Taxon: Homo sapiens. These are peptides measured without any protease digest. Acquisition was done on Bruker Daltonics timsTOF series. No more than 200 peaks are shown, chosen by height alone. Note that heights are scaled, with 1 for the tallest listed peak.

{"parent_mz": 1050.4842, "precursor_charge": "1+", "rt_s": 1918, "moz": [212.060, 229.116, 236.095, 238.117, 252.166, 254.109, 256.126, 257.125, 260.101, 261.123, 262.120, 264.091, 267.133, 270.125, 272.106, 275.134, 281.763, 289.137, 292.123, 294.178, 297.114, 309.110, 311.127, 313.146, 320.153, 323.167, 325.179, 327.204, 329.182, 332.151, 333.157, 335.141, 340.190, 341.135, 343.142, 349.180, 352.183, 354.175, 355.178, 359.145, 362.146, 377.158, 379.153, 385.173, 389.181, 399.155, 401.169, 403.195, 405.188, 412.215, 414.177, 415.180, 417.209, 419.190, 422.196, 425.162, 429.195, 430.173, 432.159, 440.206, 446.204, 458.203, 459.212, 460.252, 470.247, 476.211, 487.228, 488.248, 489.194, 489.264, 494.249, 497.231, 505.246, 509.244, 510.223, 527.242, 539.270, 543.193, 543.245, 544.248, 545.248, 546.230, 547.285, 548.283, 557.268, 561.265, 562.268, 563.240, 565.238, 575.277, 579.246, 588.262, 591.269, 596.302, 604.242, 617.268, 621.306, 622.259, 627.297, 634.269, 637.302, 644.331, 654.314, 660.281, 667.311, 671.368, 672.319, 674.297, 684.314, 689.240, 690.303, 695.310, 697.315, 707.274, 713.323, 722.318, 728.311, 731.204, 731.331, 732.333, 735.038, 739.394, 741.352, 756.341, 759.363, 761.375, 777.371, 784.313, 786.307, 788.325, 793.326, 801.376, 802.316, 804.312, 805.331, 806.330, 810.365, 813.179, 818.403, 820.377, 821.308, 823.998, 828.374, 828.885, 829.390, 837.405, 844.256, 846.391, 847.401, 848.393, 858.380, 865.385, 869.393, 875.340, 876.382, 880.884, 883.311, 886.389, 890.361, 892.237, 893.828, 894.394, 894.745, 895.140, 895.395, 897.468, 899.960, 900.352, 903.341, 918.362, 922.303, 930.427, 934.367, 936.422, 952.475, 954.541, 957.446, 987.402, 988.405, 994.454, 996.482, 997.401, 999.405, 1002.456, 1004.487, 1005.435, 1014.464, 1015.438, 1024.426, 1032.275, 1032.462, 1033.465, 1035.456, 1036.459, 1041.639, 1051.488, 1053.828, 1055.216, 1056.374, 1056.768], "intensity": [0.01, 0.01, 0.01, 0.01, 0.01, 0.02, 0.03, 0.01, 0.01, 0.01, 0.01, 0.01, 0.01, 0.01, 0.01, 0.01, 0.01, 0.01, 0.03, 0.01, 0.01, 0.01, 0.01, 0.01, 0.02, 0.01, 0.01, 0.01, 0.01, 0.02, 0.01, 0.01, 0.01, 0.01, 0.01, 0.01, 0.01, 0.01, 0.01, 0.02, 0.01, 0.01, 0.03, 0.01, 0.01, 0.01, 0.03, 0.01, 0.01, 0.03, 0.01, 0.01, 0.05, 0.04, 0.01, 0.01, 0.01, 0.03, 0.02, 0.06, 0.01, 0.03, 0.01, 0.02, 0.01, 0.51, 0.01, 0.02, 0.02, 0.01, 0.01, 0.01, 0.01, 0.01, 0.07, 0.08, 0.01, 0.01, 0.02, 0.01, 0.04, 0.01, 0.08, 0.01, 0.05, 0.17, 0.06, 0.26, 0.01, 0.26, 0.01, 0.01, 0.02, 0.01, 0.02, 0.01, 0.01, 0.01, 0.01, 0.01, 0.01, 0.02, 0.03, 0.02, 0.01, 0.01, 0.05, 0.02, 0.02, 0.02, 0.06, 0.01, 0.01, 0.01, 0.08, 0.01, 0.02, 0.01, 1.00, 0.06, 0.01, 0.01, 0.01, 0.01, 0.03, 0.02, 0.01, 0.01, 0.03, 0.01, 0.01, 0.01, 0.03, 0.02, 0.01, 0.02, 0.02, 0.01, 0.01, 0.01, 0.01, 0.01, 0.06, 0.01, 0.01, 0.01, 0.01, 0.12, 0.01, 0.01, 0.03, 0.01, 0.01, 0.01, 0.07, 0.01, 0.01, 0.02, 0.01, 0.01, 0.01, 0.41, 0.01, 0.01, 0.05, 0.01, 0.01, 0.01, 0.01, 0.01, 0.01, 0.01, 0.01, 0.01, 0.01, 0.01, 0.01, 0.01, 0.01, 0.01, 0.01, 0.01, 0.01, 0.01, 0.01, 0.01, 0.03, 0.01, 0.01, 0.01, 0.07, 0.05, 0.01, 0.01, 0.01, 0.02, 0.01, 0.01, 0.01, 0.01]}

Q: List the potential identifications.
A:
1. GVYPASPSSW, probability 99%

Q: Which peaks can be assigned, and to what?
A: 238.117 int PAS-H2O | 256.126 int PAS | 257.125 int PAS M+1 | 261.123 int YP | 292.123 y2 | 320.153 b3 | 379.153 y3 | 417.209 b4 | 419.190 int YPAS | 440.206 int PASPS | 458.203 y4-H2O | 459.212 y4-H2O M+1 | 460.252 a5 | 470.247 b5-H2O | 476.211 y4 | 488.248 b5 | 527.242 int PASPSS | 547.285 a6 | 548.283 a6 M+1 | 557.268 b6-H2O | 563.240 y5 | 575.277 b6 | 634.269 y6 | 644.331 a7 | 654.314 b7-H2O | 672.319 b7 | 713.323 y7-H2O | 731.331 y7 | 732.333 y7 M+1 | 741.352 b8-H2O | 759.363 b8 | 818.403 a9 | 828.374 b9-H2O | 829.390 b9-H2O M+1 | 846.391 b9 | 847.401 b9 M+1 | 876.382 y8-H2O | 894.394 y8 | 895.395 y8 M+1 | 1032.462 precursor-H2O | 1033.465 precursor-H2O M+1
Probably co-isolated: MVEEPSMNL, 1+, precursor 1049.46. Ions: 489.194 b4 | 561.265 y5 | 690.303 y6 | 804.312 b7 | 918.362 b8